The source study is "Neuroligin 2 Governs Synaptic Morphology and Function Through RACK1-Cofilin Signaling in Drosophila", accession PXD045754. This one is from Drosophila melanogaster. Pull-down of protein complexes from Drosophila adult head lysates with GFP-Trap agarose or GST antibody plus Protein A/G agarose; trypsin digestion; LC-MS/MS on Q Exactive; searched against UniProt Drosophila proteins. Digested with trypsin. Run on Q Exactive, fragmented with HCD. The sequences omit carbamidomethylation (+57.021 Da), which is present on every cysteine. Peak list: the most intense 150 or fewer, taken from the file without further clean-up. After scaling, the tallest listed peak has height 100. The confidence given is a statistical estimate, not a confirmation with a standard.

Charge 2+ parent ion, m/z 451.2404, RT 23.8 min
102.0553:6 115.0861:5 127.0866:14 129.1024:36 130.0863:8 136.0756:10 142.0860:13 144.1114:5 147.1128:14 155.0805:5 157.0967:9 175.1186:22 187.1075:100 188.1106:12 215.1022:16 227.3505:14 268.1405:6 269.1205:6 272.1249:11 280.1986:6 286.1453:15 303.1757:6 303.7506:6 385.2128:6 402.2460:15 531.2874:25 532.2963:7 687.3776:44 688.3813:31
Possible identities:
- DVGVEVQR	0.99
Theoretical neutral mass: 900.4665 Da | Mass error: -0.3 ppm | Backbone bonds with an ion: 6 of 7
What each peak is: Imm-E at 102.0553, int VG-CO at 129.1024, int VG at 157.0967, y1 at 175.1186, a2 at 187.1075, a2 13C at 188.1106, b2 at 215.1022, b3 at 272.1249, y2 at 303.1757, y3 at 402.2460, y4 at 531.2874, y6 at 687.3776, y6 13C at 688.3813